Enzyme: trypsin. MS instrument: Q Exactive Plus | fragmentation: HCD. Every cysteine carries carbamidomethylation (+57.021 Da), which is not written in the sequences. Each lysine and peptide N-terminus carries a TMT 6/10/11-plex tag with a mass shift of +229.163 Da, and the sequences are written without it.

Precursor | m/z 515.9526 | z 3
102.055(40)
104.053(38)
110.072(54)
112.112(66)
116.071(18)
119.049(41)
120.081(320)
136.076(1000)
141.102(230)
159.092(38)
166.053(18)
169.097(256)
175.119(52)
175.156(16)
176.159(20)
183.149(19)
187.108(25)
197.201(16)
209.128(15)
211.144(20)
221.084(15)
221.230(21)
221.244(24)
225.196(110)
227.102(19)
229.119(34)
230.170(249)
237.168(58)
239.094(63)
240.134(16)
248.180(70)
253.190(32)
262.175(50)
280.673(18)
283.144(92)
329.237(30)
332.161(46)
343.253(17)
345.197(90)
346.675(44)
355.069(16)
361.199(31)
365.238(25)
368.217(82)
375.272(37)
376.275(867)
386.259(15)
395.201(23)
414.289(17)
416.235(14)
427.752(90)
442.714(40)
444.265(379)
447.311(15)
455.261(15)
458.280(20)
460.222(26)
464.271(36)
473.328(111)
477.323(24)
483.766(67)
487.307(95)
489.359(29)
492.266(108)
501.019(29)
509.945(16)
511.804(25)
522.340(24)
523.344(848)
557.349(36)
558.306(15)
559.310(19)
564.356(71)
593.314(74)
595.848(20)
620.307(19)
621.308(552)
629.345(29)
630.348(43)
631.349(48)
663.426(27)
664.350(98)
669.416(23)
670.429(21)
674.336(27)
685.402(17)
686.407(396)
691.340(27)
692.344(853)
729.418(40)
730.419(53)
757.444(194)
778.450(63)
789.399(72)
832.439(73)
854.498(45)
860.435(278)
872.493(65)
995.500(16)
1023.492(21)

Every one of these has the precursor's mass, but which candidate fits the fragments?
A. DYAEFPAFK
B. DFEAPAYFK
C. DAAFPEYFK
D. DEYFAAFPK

DFEAPAYFK, candidate B.

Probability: 99%
Explained peaks: 376.275 -> y1 | 523.344 -> y2 | 262.175 -> y2 2+ | 686.407 -> y3 | 757.444 -> y4 | 854.498 -> y5 | 427.752 -> y5 2+ | 345.197 -> b1 | 492.266 -> b2 | 621.308 -> b3 | 692.344 -> b4 | 789.399 -> b5 | 860.435 -> b6 | 1023.492 -> b7 | 674.336 -> b4-H2O | 464.271 -> a2 | 593.314 -> a3 | 664.350 -> a4 | 832.439 -> a6 | 995.500 -> a7 | 509.945 -> prec-H2O 3+ | 141.102 -> internal AP-CO | 169.097 -> internal AP | 240.134 -> internal APA | 332.161 -> internal PAY | 102.055 -> imm. E | 120.081 -> imm. F | 136.076 -> imm. Y | 230.170 -> intact tag